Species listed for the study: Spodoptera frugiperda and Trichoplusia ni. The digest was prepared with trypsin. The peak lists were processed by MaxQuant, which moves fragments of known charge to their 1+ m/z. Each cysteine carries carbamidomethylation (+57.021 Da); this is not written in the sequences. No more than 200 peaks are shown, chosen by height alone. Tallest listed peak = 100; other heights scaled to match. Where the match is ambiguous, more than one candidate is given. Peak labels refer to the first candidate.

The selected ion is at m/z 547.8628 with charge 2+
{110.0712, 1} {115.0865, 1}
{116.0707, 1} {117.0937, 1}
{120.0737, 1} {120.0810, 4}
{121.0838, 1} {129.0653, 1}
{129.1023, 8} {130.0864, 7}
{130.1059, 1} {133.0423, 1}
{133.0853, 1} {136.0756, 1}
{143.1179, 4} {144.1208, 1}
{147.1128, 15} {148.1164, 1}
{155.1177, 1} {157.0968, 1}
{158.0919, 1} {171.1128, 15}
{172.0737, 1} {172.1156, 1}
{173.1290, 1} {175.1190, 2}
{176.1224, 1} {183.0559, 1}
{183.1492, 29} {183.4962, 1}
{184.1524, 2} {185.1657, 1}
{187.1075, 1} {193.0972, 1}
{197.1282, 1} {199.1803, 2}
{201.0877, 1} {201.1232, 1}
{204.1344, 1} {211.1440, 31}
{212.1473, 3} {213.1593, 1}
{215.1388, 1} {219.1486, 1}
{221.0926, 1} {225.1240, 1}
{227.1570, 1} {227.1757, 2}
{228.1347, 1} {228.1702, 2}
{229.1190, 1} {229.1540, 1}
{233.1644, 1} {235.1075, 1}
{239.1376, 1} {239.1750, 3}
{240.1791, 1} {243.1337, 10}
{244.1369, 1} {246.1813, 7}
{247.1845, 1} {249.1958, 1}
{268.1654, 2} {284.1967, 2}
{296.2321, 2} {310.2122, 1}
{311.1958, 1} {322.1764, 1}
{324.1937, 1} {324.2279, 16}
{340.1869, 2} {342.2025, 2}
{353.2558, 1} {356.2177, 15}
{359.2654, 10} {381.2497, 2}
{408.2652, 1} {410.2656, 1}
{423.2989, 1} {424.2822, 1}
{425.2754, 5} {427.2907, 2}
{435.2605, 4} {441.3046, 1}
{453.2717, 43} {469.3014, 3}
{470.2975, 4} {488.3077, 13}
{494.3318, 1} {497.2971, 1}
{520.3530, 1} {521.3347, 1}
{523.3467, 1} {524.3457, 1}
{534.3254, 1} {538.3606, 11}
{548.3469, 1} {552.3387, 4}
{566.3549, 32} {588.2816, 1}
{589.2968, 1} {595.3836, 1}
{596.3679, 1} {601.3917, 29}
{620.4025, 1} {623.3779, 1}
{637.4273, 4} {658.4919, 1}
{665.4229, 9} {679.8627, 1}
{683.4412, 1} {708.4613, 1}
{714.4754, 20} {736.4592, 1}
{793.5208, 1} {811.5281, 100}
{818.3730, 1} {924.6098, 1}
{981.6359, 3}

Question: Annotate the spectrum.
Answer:
ion	m/z
y1	147.1128
y2	246.1813
y3	359.2654
y4	488.3077
y5	601.3917
y6	714.4754
y7	811.5281
y8	924.6098
y9	981.6359
b2	171.1128
b3	284.1967
b4	381.2497
b5	494.3318
b7	736.4592
y1-H2O	129.1023
y1-NH3	130.0864
y2-H2O	228.1702
y2-NH3	229.1540
y4-H2O	470.2975
y7-H2O	793.5208
a2	143.1179
a4	353.2558
a7	708.4613
IP-CO internal	183.1492
LV-CO internal	185.1657
LI-CO internal	199.1803
IP internal	211.1440
LV internal	213.1593
IE-CO internal	215.1388
IE-H2O internal	225.1240
LI internal	227.1757
IE internal	243.1337
GIP internal	268.1654
ELV-H2O internal	324.1937
IPL internal	324.2279
ELV internal	342.2025
LIE internal	356.2177
PLIE internal	453.2717
LIEL internal	469.3014
PLIEL internal	566.3549
PLIELV internal	665.4229
y1-H2O 13C	130.1059
a2 13C	144.1208
y1 13C	148.1164
b2 13C	172.1156
IP-CO internal 13C	184.1524
IP internal 13C	212.1473
IE internal 13C	244.1369
y2 13C	247.1845

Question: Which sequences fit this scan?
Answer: LGIPLIELVK
Match probability: 0.99
Close rivals: none in contention

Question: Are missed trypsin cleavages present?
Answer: It has none.